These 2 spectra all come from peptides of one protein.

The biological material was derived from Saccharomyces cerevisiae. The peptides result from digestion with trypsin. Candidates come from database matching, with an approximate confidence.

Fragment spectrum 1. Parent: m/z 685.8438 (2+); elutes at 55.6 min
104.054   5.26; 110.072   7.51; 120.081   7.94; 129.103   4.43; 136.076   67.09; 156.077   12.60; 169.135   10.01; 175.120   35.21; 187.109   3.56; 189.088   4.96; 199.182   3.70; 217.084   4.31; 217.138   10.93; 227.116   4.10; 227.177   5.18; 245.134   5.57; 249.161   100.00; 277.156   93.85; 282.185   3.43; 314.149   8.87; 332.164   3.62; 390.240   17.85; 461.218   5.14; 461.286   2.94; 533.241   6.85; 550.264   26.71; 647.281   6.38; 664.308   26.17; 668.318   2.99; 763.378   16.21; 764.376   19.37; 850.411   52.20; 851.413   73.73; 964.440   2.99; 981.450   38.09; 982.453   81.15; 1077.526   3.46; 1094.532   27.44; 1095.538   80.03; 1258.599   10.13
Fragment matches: 104.054 = imm(M), 136.076 = imm(Y), 175.120 = y1, 187.109 = int SV, 217.138 = int LM-CO, 245.134 = int LM, 249.161 = a2, 277.156 = b2, 332.164 = int LMS, 390.240 = b3, 533.241 = y4-NH3, 550.264 = y4, 647.281 = y5-NH3, 664.308 = y5, 763.378 = y6, 850.411 = y7, 981.450 = y8, 1094.532 = y9
Best candidate: LYLMSVNPYDR
Reliability: secure
Close rivals: none found

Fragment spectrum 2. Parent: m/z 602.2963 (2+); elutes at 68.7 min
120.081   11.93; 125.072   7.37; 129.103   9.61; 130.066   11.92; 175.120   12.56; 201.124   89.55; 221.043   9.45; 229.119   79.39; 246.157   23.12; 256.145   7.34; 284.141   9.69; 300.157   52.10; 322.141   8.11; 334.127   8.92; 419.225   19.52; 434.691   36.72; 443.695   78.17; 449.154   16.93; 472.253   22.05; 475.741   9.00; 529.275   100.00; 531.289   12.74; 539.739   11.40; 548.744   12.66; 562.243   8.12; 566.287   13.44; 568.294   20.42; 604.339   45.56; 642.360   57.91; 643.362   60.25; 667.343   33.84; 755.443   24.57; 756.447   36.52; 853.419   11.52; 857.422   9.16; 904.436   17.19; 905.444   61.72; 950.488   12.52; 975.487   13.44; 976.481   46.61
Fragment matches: 175.120 = y1, 201.124 = a2, 221.043 = int AC[+45.9877], 229.119 = b2, 246.157 = y2, 300.157 = b3, 334.127 = int LAC[+45.9877], 449.154 = b4, 472.253 = y4, 529.275 = y5, 562.243 = b5, 642.360 = y6, 755.443 = y7, 904.436 = y8, 975.487 = y9
Best candidate: DLAC[+45.9877]LLGPEAR
Reliability: secure
Close rivals: none found

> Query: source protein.
Protein adenylyltransferase SelO, mitochondrial (FMP40, Q08968).

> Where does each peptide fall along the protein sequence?
DLACLLGPEAR (392-402), LYLMSVNPYDR (644-654).

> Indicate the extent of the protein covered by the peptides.
A total of 22 of 688 residues (3%).